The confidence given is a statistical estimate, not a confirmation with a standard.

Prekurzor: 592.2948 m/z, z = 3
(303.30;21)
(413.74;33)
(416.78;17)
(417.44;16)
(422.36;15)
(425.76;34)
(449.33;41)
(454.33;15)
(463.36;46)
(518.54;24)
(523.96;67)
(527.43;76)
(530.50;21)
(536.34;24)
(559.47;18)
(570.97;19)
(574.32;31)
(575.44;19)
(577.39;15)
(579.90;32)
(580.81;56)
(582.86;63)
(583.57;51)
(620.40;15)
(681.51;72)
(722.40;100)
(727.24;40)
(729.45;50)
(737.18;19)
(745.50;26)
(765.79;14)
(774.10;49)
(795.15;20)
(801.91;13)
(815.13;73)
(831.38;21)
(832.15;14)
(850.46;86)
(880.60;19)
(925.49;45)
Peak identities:
722.40  y5
850.46  y6
527.43  b10^2
815.13  b14^2
681.51  y11^2
523.96  y8^2
729.45  b7
774.10  y13^2
463.36  b9^2
925.49  b9
425.76  y6^2
413.74  b8^2
745.50  y12^2
518.54  b10-H2O^2
536.34  y4
831.38  y14^2
559.47  y9^2
454.33  b9-H2O^2
422.36  y3
620.40  b11^2
Top hit: LN[Deamidated]GKEDAPVQWNFQK (0.95)
Modified residues: deamidation on N2 | Chemical formula: C80H119N21O25 | Calculated monoisotopic mass: 1773.8686 Da | Precursor error: -3.4 ppm | Cleavages seen: 12 of 14 | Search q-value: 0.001

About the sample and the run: The analysed material came from Bacteroides thetaiotaomicron. Cells harvested in mid-exponential phase; soluble proteome by sonication, then SDS-PAGE with 10 gel slices and trypsin digestion; nano-UPLC C18 reversed-phase on LTQ-Orbitrap. The sample: strain: 3731. Protein cleavage by trypsin. Instrument and fragmentation method: LTQ Orbitrap Classic, CID. The fragment scans are low resolution (about ±0.5 m/z).